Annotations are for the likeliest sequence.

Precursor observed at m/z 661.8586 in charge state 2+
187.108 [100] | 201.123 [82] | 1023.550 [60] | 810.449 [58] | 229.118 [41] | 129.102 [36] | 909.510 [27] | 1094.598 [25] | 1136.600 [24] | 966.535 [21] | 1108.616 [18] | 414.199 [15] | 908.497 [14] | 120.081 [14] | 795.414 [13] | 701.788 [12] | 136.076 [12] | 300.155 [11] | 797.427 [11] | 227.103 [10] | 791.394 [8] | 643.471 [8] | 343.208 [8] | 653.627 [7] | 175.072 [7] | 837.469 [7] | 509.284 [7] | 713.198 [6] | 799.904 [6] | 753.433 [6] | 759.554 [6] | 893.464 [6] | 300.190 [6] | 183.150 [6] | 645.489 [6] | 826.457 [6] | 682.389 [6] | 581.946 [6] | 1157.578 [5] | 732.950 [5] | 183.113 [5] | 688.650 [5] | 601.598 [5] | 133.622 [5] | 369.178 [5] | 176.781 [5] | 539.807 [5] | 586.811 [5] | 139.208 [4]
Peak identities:
  187.108 y2 +PA
  300.190 y3 +L
  682.389 y6 +RPE
  753.433 y7 +A
  810.449 y8 +G
  909.510 y9 +V
  966.535 y10 +G
  1023.550 y11 +G
  1094.598 y12 +A
  229.118 b2 +DL
  300.155 b3 +A
  414.199 b5 +GG
  797.427 b9
  1136.600 b12 +PEL
  201.123 a2
  1108.616 a12
  227.103 int. PE
Shortlist:
- DLAGGVGARPELPA [confident, 99%]
Elemental formula: C57H95N17O19
Calculated mass: 1321.6990 Da
Intensity explained: 67%
From protein: Phosphoacetylglucosamine mutase (LOC113495499, A0A7E5VP73)
Neutral mass: 1321.703 Da
Residues the ladder does not order: D1-L2, P10-E11, P13-A14

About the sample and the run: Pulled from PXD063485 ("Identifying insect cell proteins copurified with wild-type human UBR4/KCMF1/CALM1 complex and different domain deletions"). Source organism: Trichoplusia ni. Experimental condition: strain: High Five cells; material: purified recombinant human UBR4/KCMF1/CALM1 complex with copurified insect proteins; extract: HisTrap affinity and size-exclusion purification. Protease for the digest: Asp-N. These are HCD spectra acquired on Orbitrap Exploris 480.